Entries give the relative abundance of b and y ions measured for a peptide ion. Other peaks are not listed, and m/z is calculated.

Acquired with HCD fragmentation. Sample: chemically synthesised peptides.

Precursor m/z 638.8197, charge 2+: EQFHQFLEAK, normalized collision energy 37
147.113 75 y1
218.150 100 y2
258.108 39 b2
335.651 2 b5²⁺
347.193 19 y3
405.177 7 b3
409.185 2 b6²⁺
436.735 17 y7²⁺
460.277 17 y4
510.269 6 y8²⁺
542.236 21 b4
607.345 25 y5
670.294 28 b5
735.404 18 y6
817.363 19 b6
872.462 15 y7
930.447 9 b7
1019.531 9 y8
1059.489 4 b8
1130.526 1 b9

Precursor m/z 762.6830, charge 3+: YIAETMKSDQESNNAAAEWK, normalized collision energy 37
147.113 31 y1
277.155 75 b2
333.192 100 y2
348.192 17 b3
462.235 23 y3
477.234 3 b4
533.272 50 y4
578.282 2 b5
604.309 43 y5
675.346 23 y6
692.308 5 b12²⁺
789.389 23 y7
806.351 2 b14²⁺
854.883 2 y15²⁺
903.432 12 y8
905.407 6 y16²⁺
990.464 20 y9
1005.447 7 y18²⁺
1039.476 3 b9
1119.506 10 y10
1247.565 7 y11
1296.578 2 b11
1362.592 7 y12
1449.624 20 y13
1577.719 3 y14

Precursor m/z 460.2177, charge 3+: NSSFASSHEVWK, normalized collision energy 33
147.113 73 y1
202.082 35 b2
333.192 47 y2
349.685 30 y5²⁺
393.201 29 y6²⁺
432.261 21 y3
436.717 76 y7²⁺
472.235 100 y8²⁺
545.769 49 y9²⁺
561.303 40 y4
589.285 15 y10²⁺
632.801 4 y11²⁺
698.362 25 y5
785.394 27 y6
872.426 52 y7
943.463 40 y8
1090.532 4 y9

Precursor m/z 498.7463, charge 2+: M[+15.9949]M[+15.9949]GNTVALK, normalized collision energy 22
147.113 36 y1
260.197 18 y2
295.078 43 b2
331.234 36 y3
425.229 11 y8²⁺
430.302 10 y4
466.142 3 b4
531.350 10 y5
567.190 4 b5
645.393 23 y6
666.259 7 b6
702.414 100 y7
737.296 15 b7
849.450 16 y8
850.380 9 b8

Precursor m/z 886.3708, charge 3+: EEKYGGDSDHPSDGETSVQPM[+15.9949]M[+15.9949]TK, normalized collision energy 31
147.113 5 y1
248.160 11 y2
259.092 12 b2
320.146 2 y5²⁺
387.187 9 b3
395.196 13 y3
542.231 6 y4
550.251 31 b4
559.723 6 b10²⁺
607.272 5 b5
639.284 100 y5
651.765 3 b12²⁺
709.279 11 b13²⁺
737.789 2 b14²⁺
767.343 19 y6
770.337 35 y14²⁺
779.321 25 b7
838.866 8 y15²⁺
852.835 2 b16²⁺
866.411 11 y7
896.351 8 b17²⁺
896.380 8 y16²⁺
939.896 9 y17²⁺
945.885 8 b18²⁺
953.443 15 y8
981.380 12 b9
997.409 3 y18²⁺
1009.914 8 b19²⁺
1025.920 4 y19²⁺
1054.431 38 y20²⁺
1118.438 24 b10
1135.962 24 y21²⁺
1183.533 3 y10
1200.010 6 y22²⁺
1240.555 12 y11
1355.582 4 y12
1442.614 4 y13
1539.667 10 y14

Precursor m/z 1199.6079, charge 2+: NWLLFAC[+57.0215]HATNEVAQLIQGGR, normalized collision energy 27
175.119 53 y1
289.162 70 y3
301.130 71 b2
414.214 70 b3
417.220 82 y4
527.298 41 b4
530.305 37 y5
643.389 38 y6
674.366 35 b5
771.447 44 y7
842.484 80 y8
936.463 56 y17²⁺
941.553 36 y9
993.005 67 y18²⁺
1042.493 39 b8
1049.547 98 y19²⁺
1113.530 74 b9
1184.638 43 y11
1285.686 98 y12
1356.723 100 y13
1493.782 98 y14
1627.769 40 b14
1653.813 66 y15
1724.850 48 y16